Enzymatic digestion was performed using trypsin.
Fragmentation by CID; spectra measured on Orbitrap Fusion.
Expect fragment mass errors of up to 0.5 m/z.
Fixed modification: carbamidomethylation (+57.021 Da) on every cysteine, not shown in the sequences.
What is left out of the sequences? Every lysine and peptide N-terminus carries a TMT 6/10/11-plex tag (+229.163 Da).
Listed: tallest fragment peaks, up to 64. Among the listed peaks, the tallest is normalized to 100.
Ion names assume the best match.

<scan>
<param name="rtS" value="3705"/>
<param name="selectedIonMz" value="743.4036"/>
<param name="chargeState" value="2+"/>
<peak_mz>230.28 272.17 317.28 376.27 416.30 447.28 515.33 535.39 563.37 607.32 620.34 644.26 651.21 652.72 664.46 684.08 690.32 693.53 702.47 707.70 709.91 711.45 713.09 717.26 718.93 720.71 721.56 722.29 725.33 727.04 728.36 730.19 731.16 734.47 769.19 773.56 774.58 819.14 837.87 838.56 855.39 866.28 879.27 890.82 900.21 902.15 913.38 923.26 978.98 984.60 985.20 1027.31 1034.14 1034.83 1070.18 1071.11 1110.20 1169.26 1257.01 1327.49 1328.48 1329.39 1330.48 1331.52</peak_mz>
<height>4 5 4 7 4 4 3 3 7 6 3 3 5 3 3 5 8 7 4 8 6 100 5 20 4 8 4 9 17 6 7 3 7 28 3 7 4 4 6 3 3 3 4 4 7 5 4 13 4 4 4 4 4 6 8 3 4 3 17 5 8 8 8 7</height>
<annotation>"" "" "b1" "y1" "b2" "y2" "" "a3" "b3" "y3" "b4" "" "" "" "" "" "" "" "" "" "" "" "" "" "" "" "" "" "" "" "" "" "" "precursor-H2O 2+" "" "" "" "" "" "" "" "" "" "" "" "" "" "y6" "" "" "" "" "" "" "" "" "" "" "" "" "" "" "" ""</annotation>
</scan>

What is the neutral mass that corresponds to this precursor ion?
Using (m/z − 1.00728) × 2, the mass is 1484.793 Da.

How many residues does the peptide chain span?
It has 9 residues.

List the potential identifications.
SVFGQMCAK (0.99)

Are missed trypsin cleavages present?
There are none.

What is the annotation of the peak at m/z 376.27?
The ion at m/z 376.27 is y1, corresponding to the last residue (K), charge 1+.